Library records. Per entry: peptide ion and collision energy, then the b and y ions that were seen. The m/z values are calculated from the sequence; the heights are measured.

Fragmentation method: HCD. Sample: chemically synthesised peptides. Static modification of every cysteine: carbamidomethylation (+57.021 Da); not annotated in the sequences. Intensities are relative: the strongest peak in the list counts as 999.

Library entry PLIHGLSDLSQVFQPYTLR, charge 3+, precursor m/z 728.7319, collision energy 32
175.119	73	y1
211.144	62	b2
276.661	6	y4^2
288.203	41	y2
316.200	6	b6^2
324.228	21	b3
325.187	120	y5^2
359.716	14	b7^2
389.251	52	y3
417.229	225	b8^2
461.287	62	b4
462.751	6	y7^2
473.771	120	b9^2
517.287	130	b10^2
518.309	41	b5
552.314	63	y4
581.317	175	b11^2
630.851	51	b12^2
631.393	90	b6
649.367	999	y5
704.385	10	b13^2
718.425	37	b7
777.425	292	y6
833.452	241	b8
924.494	639	y7
946.536	161	b9
1023.562	174	y8
1033.568	88	b10
1151.621	35	y9
1161.626	163	b11
1238.653	14	y10
1260.695	66	b12
1407.763	21	b13
1535.822	9	b14

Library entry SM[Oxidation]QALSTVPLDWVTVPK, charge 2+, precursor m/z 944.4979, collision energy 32
147.113	58	y1
235.075	480	b2
244.166	723	y2
343.234	91	y3
363.133	636	b3
434.170	867	b4
444.282	240	y4
527.800	16	y9^2
543.350	108	y5
547.254	293	b5
634.286	70	b6
729.429	180	y6
735.334	22	b7
834.403	22	b8
844.456	51	y7
1044.539	19	b10
1054.593	999	y9
1153.662	203	y10
1254.709	228	y11
1341.741	444	y12
1454.825	207	y13
1525.862	80	y14

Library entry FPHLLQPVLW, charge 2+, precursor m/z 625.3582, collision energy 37
205.097	999	y1
245.128	36	b2
318.181	505	y2
368.711	98	b6^2
382.187	226	b3
417.237	195	b7^2
495.271	276	b4
514.302	33	y4
608.355	330	b5
736.414	882	b6
833.467	102	b7
932.535	218	b8
1045.619	44	b9

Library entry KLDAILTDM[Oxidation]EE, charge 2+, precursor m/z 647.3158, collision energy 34
148.060	858	y1
242.186	155	b2
277.103	84	y2
327.713	33	b6^2
357.213	268	b3
424.138	350	y3
428.250	253	b4
435.750	17	b8^2
509.268	51	b9^2
539.165	140	y4
541.334	999	b5
640.213	124	y5
654.419	619	b6
753.297	135	y6
755.466	198	b7
866.381	24	y7
870.493	490	b8
1017.529	205	b9
1146.571	69	b10

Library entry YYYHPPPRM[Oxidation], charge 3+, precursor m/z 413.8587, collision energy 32
258.634	83	y4^2
307.160	276	y5^2
322.154	12	y2
327.134	43	b2
375.689	123	y6^2
419.207	104	y3
457.221	13	y7^2
516.260	275	y4
538.753	28	y8^2
613.313	999	y5
627.256	7	b4
750.372	22	y6

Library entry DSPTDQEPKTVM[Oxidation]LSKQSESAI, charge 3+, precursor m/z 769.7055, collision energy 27
132.102	860	y1
203.066	314	b2
203.139	456	y2
290.171	153	y3
401.167	137	b4
516.194	89	b5
555.279	66	y10^2
644.252	74	b6
729.843	50	b13^2
762.399	79	y7
767.911	999	y14^2
773.295	225	b7
832.432	354	y15^2
849.431	263	y8
896.461	471	y16^2
944.951	146	b17^2
953.975	757	y17^2
962.515	149	y9
1004.499	664	y18^2
1009.473	324	b18^2
1053.025	965	y19^2
1088.507	263	b20^2
1109.551	206	y10

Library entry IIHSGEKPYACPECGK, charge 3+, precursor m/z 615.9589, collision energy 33
147.113	555	y1
204.134	293	y2
227.175	116	b2
295.634	84	y5^2
364.165	442	y3
364.234	450	b3
375.649	72	y6^2
411.168	163	y7^2
451.266	57	b4
493.208	105	y4
541.226	718	y9^2
590.260	999	y5
605.273	143	y10^2
637.330	103	b6
698.305	186	y12^2
741.821	523	y13^2
750.291	282	y6
810.351	413	y14^2
821.328	355	y7
850.382	89	b15^2
984.391	190	y8
1081.444	571	y9